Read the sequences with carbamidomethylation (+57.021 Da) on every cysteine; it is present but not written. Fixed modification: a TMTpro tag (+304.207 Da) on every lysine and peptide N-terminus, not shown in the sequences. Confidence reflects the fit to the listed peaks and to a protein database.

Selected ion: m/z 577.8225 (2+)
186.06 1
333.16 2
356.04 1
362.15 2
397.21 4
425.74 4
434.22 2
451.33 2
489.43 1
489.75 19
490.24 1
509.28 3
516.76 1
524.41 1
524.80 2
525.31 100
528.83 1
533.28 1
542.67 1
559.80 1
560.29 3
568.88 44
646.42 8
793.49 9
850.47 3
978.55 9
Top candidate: IDIFGQAS (99%)
Modified residues: only the fixed ones
Chemical formula: C46[13C]7H84N10[15N]2O16
Calculated mass: 1153.6304 Da
Backbone bonds with an ion: 5 of 7
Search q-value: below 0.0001
From protein: Large ribosomal subunit protein uL23 (rplW, A0A291QEF4)
Protein's organism: Streptomyces formicae
Fragment ions: prec-H2O^2 at 568.88, b6 at 978.55, b4 at 793.49, b3 at 646.42, y5 at 509.28, b5 at 850.47, y4 at 362.15, b2 at 533.28

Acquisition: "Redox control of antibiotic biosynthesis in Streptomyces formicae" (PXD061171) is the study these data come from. Sample origin: Streptomyces formicae. Sample conditions: material: whole-cell biomass; medium: SFM agar; time: 5 days growth. Cleaved with trypsin. These are CID spectra acquired on Orbitrap Eclipse. Fragment tolerance: 0.5 m/z.